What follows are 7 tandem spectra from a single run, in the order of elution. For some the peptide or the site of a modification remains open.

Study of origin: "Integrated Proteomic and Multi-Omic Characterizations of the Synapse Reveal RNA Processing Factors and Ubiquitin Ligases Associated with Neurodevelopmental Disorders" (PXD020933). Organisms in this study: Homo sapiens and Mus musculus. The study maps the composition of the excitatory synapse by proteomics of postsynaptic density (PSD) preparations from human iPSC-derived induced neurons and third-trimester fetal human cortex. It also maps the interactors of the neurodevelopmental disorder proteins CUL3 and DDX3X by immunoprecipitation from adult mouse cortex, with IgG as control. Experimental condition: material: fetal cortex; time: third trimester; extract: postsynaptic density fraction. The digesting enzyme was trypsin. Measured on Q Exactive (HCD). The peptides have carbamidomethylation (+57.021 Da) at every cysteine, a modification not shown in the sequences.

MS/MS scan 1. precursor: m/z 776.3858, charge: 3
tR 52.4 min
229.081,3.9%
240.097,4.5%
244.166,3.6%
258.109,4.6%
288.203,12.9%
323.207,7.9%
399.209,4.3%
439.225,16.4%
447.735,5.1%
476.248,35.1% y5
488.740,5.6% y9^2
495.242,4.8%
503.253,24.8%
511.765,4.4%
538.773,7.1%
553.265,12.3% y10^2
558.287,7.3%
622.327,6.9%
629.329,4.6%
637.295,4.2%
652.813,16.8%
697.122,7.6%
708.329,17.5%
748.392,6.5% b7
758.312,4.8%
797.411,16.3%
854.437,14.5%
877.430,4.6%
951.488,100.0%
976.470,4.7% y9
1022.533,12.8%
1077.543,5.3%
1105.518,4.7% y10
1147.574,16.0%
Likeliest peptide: VSFTGKQGEMREMQQLSGGQK via the M+1 peak (weak, 60%); something unlisted (weak, 40%)

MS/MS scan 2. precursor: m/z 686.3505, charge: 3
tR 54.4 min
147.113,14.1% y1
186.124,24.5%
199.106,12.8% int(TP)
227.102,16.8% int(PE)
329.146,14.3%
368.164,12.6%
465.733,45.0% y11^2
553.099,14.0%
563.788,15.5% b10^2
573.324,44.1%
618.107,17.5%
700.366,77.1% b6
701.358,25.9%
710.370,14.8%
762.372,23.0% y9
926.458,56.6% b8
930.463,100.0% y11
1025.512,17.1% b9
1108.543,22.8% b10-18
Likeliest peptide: RTEEALPEVTPANVSGGGGSK via the M+1 peak (strong, 90%)
Chemical formula: C85H142N26O33

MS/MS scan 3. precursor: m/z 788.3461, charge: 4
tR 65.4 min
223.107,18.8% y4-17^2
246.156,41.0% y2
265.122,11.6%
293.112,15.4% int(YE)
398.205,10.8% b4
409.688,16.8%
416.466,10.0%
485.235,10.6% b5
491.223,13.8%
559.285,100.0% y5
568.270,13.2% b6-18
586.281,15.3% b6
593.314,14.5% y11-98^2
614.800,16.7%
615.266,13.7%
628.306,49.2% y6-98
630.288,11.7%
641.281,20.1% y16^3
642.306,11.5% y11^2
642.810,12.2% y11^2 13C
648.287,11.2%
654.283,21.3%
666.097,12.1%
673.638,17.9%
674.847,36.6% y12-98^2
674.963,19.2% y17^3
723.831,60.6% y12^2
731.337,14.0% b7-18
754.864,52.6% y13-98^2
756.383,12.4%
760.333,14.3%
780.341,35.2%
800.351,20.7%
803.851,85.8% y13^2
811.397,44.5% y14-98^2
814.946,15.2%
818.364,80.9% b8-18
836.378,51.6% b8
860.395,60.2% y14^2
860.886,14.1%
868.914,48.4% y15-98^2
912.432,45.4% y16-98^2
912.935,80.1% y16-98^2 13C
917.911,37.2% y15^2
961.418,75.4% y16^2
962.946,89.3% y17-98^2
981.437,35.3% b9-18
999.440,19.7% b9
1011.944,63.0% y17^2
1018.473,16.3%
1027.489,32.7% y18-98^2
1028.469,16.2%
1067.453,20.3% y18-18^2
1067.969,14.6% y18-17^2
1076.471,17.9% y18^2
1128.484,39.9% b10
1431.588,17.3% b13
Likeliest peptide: TPQASTYSYETSDLCYTAEKKS(ph)PSEAR (weak, 50%); PTQASTYSYETSDLCYT(ph)AEKKSPSEAR (weak, 45%)

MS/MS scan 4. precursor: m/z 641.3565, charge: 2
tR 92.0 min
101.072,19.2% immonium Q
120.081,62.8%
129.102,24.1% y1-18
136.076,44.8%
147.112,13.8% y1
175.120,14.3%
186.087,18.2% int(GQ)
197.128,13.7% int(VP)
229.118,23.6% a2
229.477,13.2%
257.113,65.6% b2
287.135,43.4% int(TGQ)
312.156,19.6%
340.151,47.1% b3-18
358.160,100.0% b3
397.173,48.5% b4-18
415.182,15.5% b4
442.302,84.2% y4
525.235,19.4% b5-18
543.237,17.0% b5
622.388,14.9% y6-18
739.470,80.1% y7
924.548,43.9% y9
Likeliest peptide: (fo)-DLTGQVPTPVVK (strong, 90%)
Chemical formula: C57H96N14O19; Precursor mass error: +0.6 ppm

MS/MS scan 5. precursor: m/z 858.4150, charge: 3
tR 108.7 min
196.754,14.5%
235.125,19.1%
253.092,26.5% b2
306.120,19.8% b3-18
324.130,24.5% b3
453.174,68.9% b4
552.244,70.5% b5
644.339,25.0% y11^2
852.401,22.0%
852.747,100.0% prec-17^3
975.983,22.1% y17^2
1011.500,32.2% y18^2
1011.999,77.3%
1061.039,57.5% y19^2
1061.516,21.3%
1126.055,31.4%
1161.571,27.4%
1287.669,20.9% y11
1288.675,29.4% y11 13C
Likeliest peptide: (fo)-HSAEVAGYQDSIGQLENDLRNTK (very weak, 35%); something unlisted (moderate, 65%)

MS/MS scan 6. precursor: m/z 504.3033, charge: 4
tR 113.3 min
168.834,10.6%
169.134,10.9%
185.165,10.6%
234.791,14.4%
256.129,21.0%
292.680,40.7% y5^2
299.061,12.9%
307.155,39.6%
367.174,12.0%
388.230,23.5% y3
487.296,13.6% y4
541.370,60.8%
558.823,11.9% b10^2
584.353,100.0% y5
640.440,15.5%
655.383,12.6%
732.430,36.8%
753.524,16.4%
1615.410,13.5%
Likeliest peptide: KEGLSFNKLVLSLPVNVR via the M+1 peak (weak, 60%); something unlisted (weak, 40%)

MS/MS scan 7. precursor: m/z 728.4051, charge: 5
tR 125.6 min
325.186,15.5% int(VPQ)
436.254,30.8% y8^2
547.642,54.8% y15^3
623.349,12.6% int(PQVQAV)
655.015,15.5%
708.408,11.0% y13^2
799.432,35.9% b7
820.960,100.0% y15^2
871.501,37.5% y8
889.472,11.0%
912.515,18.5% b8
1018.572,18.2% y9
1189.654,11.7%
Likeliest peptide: IKQDSNLIGPEGGVLSSTVVPQVQAVFPEGALTKR via the M+3 peak (weak, 60%); something unlisted (weak, 40%)